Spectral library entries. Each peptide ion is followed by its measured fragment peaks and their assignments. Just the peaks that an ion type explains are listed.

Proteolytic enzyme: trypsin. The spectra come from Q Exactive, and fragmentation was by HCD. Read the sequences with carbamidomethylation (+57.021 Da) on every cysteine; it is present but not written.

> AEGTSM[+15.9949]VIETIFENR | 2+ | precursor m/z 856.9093
120.081		28 F immonium
158.092		6 y1-NH3
159.076		7 int GT
173.092		20 a2
175.119		26 y1
185.165		6 int VI-CO
197.128		6 int TI-H2O
201.087		32 b2
213.160		6 int VI
215.139		7 int TI
217.064		5 int SM[+15.9949]-H2O
219.116		7 int M[+15.9949]V-CO
233.165		13 int IF-CO
235.074		20 int SM[+15.9949]
243.134		7 int IE
247.110		5 int M[+15.9949]V
258.108		14 b3
261.160		8 int IF
272.135		9 y2-NH3
289.161		41 y2
316.132		5 int SM[+15.9949]V-H2O
334.142		14 int SM[+15.9949]V
341.145		9 b4-H2O
359.156		9 b4
393.141		6 int GTSM[+15.9949]
418.204		22 y3
428.179		6 b5-H2O
529.225		5 b6-CH4SO
548.243		6 y4-NH3
565.272		43 y4
575.211		9 b6-H2O
593.221		5 b6
674.279		5 b7-H2O
678.356		20 y5
692.291		7 b7
779.403		39 y6
824.911		6 precursor-CH4SO^2+
825.415		7 precursor-CH4SO^2+ iso1
890.438		13 y7-H2O
908.446		75 y7
1004.511		5 y8-NH3
1021.530		100 y8
1120.599		52 y9
1203.636		19 y10-CH4SO
1267.637		12 y10
1290.668		21 y11-CH4SO
1291.671		21 y11-CH4SO iso1
1354.666		10 y11
1355.666		13 y11 iso1
Assignment confidence: 99%

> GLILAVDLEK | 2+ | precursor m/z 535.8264
84.081		3 K-NH3 immonium
86.097		100 L/I immonium
102.055		1 E immonium
129.102		4 y1-H2O
130.086		2 y1-NH3
143.118		22 a2
147.112		5 y1
157.133		1 int LA-CO
171.112		15 b2
185.128		3 int LA
199.180		9 int LI-CO
201.123		2 int DL-CO
227.175		4 int LI
229.118		2 int DL
243.133		1 int LE
258.144		3 y2-H2O
276.155		5 y2
284.196		12 b3
286.139		5 int AVD
298.211		1 int ILA
328.185		1 int VDL
358.159		2 int DLE
371.228		1 y3-H2O
389.238		6 y3
399.222		5 int LAVD
504.265		6 y4
603.333		6 y5
674.370		19 y6
787.453		15 y7
900.537		3 y8
Assignment confidence: 99%

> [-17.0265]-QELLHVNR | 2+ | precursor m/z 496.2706
72.081		8 V immonium
84.045		7 a1
86.097		100 L/I immonium
101.071		2 Q immonium
102.055		2 E immonium
110.071		37 H immonium
112.087		3 R-NH3 immonium
158.092		3 y1-NH3
175.119		28 y1
199.180		3 int LL-CO
209.139		3 int HV-CO
223.155		2 int LH-CO
227.175		2 int LL
237.134		4 int HV
241.082		3 b2
251.149		2 int LH
263.148		39 y4^2+
272.135		4 y2-NH3
289.161		14 y2
319.690		9 y5^2+
326.171		3 a3
354.165		7 b3
371.204		3 y3-NH3
376.232		3 y6^2+
388.230		29 y3
508.263		3 y4-NH3
525.289		41 y4
576.314		4 a5
604.309		6 b5
638.373		8 y5
751.452		2 y6
Assignment confidence: 99%

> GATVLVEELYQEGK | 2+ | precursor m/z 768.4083
129.066		10 b2
129.102		89 y1-H2O
130.086		35 y1-NH3
136.075		36 Y immonium
147.112		59 y1
186.123		87 y2-H2O
204.134		28 y2
212.103		100 b3-H2O
230.113		65 b3
301.186		12 a4
311.171		68 b4-H2O
315.166		22 y3-H2O
329.181		34 b4
333.176		25 y3
358.159		10 int VEE
372.176		10 int EEL
414.270		12 a5
424.254		23 b5-H2O
442.265		12 b5
443.225		15 y4-H2O
444.207		22 y4-NH3
461.235		21 y4
471.244		12 int LVEE
523.323		10 b6-H2O
541.333		27 b6
624.298		33 y5
737.381		21 y6
866.423		22 y7
995.463		45 y8
1094.533		52 y9
1207.618		38 y10
Assignment confidence: 90%

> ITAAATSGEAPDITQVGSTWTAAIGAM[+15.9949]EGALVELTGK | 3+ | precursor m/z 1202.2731
268.165		15 b3-H2O
286.176		7 b3
288.133		5 int TW
305.181		36 y3
315.165		21 int TAAA
326.170		10 int PDI
329.217		5 a4
339.202		4 b4-H2O
357.213		12 b4
400.254		8 y4-H2O
405.143		5 int GAM[+15.9949]E
410.239		7 b5-H2O
418.265		24 y4
427.216		6 int PDIT
428.249		15 b5
511.287		17 b6-H2O
529.298		16 b6
547.308		48 y5
555.276		12 int PDITQ
598.319		11 b7-H2O
616.331		5 b7
646.376		27 y6
654.345		16 int PDITQV
702.872		6 y14^2+
759.460		19 y7
784.382		17 b9-H2O
802.393		23 b9
830.497		8 y8
855.419		24 b10-H2O
873.430		38 b10
887.519		25 y9
970.476		5 b11
1016.562		18 y10
1067.506		5 b12-H2O
1085.514		10 b12
1099.595		6 y11-CH4SO
1163.596		18 y11
1180.581		5 b13-H2O
1198.594		11 b13
1227.658		36 y13-CH4SO
1234.634		19 y12
1281.632		4 b14-H2O
1291.655		100 y13
1299.644		5 b14
1340.744		11 y14-CH4SO
1404.739		27 y14
1427.698		6 b15
1475.775		23 y15
1482.818		6 y16-CH4SO
1526.768		10 b16
1546.811		17 y16
1647.859		15 y17
1833.940		6 y18
2079.043		6 y21
Assignment confidence: 99%